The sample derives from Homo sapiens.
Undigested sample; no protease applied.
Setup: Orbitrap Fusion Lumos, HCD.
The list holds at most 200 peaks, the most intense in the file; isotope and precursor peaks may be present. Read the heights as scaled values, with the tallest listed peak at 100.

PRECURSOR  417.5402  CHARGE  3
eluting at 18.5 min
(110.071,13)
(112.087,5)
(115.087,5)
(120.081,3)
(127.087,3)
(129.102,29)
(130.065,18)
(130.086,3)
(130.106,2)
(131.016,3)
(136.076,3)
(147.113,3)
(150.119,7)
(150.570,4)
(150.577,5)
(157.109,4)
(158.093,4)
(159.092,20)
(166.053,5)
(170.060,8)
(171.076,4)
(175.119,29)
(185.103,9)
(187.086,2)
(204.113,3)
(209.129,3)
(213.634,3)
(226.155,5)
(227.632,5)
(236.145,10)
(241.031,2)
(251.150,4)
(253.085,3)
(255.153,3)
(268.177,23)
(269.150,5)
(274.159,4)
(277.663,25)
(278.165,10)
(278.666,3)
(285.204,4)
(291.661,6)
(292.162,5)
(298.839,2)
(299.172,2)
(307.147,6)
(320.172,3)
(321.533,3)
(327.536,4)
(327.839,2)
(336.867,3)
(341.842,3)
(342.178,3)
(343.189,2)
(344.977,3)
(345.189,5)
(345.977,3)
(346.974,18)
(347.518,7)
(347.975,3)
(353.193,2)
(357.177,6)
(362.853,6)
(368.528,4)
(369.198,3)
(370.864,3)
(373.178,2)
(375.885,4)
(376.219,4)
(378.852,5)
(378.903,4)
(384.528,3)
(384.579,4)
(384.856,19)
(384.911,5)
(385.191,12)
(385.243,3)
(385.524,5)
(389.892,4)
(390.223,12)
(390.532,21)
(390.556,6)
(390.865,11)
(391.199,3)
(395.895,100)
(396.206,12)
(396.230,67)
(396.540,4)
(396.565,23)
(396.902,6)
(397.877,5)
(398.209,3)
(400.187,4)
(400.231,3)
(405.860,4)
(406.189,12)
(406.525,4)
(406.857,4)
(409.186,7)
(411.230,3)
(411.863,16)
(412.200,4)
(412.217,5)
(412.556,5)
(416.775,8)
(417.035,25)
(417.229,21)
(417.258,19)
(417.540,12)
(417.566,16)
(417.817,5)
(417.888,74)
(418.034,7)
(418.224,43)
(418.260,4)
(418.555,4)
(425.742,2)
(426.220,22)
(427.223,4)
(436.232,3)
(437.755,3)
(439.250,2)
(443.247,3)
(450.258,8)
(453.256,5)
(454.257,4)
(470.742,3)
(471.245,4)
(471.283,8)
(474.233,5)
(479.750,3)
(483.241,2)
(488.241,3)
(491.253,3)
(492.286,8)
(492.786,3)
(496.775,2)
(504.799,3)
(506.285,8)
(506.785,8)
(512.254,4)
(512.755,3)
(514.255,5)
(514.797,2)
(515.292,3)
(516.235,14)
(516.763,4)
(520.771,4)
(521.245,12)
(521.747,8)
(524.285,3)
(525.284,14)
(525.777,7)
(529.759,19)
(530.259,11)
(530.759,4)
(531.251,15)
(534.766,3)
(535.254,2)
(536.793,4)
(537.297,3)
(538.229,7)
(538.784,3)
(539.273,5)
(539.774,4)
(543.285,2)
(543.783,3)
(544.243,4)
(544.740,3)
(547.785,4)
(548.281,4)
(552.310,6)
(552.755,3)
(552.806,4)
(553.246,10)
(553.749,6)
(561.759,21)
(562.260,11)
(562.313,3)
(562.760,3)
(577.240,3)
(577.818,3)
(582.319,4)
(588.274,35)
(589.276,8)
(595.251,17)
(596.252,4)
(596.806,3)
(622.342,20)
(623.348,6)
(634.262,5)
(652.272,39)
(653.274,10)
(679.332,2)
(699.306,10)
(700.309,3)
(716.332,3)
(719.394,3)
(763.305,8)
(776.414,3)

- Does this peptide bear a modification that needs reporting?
  Yes, modified as follows: oxidation on M10.

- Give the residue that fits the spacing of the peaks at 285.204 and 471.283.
  Gap of 186.079 observed, consistent with residue mass 186.079 for tryptophan (W).

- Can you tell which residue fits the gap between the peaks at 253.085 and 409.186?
  The spacing of 156.101 matches arginine (R), whose residue mass is 156.101.

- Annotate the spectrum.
  y1 = 166.053, y2 = 253.085, y3 = 409.186, y4 = 538.229, y5 = 595.251, y6 = 652.272, y9++ = 561.759, b2 = 285.204, b3 = 471.283, b3++ = 236.145, b9++ = 543.285, y3-CH4SO = 345.189, y4-CH4SO = 474.233, y5-CH4SO = 531.251, y5-H2O = 577.240, y6-CH4SO = 588.274, y6-H2O = 634.262, y7-CH4SO = 716.332, y7-NH3 = 763.305, y9-CH4SO++ = 529.759, y9-H2O++ = 552.755, y9-NH3++ = 553.246, b2-NH3 = 268.177, b3-NH3++ = 227.632, b4-NH3 = 582.319, b4-NH3++ = 291.661, b5-NH3++ = 320.172, b8-NH3++ = 491.253, b9-NH3++ = 534.766, precursor-CH4SO+++ = 396.206, precursor-NH3+++ = 411.863, precursor+++ = 417.540, internal-RWQ = 471.245, Imm-R-NH3 = 112.087, Imm-W = 159.092, b4-NH3++ isotope = 292.162, precursor-CH4SO+++ isotope = 396.540, precursor-NH3+++ isotope = 412.200, y9-CH4SO++ isotope = 530.259, y9-CH4SO++ 2nd isotope = 530.759, b9++ isotope = 543.783, y9-NH3++ isotope = 553.749, y9++ isotope = 562.260, y9++ 2nd isotope = 562.760, y6-CH4SO isotope = 589.276, y5 isotope = 596.252, y6 isotope = 653.274

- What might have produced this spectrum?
  KRWQGGERSM[+15.9949]
Confidence: high, 99%
Runners-up: n/a

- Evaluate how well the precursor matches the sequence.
  The theoretical m/z is 417.5401, which gives an error of +0.1 ppm.

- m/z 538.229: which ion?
  m/z 538.229 is labelled y4, which refers to the last 4 residues (ERSM), charge 1+.

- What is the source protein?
  Scaffold attachment factor B1 (SAFB, Q15424), residues 847 to 856.

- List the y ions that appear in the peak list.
  y1, y2, y3, y4, y5, y6 and y9.